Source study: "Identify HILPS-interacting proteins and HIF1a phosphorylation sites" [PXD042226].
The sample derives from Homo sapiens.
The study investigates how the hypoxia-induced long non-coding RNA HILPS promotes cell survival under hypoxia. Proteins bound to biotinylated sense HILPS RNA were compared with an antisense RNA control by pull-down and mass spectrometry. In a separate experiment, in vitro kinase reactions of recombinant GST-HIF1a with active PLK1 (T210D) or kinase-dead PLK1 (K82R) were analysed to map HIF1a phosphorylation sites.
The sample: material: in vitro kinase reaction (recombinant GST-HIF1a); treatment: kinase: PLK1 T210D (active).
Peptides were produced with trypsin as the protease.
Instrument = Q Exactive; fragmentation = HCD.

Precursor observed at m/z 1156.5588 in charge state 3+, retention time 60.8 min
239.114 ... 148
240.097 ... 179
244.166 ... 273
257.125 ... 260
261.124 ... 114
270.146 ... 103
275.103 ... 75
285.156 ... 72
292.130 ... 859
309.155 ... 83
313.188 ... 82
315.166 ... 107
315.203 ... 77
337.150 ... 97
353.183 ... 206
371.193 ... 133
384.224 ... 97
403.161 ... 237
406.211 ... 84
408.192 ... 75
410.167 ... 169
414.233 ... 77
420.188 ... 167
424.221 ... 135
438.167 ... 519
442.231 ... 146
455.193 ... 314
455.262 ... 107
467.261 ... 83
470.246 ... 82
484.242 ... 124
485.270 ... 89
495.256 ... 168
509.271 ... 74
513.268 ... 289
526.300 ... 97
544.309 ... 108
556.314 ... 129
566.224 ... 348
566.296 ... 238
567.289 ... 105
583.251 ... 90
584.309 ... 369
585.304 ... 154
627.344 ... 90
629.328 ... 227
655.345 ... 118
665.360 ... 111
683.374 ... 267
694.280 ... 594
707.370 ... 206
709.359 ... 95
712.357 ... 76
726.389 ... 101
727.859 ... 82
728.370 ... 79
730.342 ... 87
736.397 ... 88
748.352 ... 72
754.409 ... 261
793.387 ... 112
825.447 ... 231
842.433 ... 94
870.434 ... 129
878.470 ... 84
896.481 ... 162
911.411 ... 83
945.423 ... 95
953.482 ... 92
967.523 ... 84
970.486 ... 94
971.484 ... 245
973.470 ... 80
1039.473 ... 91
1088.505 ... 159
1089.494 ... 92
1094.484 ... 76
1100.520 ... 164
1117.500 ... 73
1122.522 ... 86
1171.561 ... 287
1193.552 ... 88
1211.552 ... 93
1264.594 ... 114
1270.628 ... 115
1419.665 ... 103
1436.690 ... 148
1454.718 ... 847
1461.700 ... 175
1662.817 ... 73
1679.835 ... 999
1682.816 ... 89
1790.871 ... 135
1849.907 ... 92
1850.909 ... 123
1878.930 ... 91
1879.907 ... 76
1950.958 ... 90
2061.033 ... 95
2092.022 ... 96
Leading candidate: [-17.0265]-QYYQQPTATAAAVAAAAQPQPSVAETYYQTAPK
Est. probability: 90%
Modifications: cyclisation to pyroglutamate on the N-terminus; Chemical formula: C156H231N39O51; Theoretical neutral mass: 3466.6681 Da; Explained intensity: 47%; From protein: Zinc finger RNA-binding protein (ZFR, Q96KR1); Position in protein: 159-191; Measured neutral mass: 3466.655 Da; Residues whose order the peaks leave open: Q1-Y2, P6-V13, A17-Q18, P19-Q20, P21-S22, Q29-T30, P32-K33
Identified fragments: 244.166 is y2+; 270.146 is internal PTA; 275.103 is b2+; 285.156 is internal AAAA; 313.188 is internal AAAV; 315.166 is internal ATAA; 315.203 is y3+; 371.193 is internal PTAT; 410.167 is a3+; 420.188 is internal YQQ; 438.167 is b3+; 442.231 is internal PTATA; 455.193 is internal YYQ; 484.242 is internal PSVAE; 509.271 is internal PQPSV; 513.268 is internal PTATAA; 526.300 is y5-H2O+; 544.309 is y5+; 566.224 is b4+; 583.251 is internal YYQQ; 694.280 is b5+; 707.370 is y6+; 727.859 is y13++; 870.434 is y7+; 953.482 is y8-H2O+; 971.484 is y8+; 1100.520 is y9+; 1117.500 is b10-H2O+; 1171.561 is y10+; 1270.628 is y11+; 1436.690 is y13-H2O+; 1454.718 is y13+; 1662.817 is y15-NH3+; 1679.835 is y15+; 1790.871 is y16-NH3+; 1878.930 is y17+; 2092.022 is y20+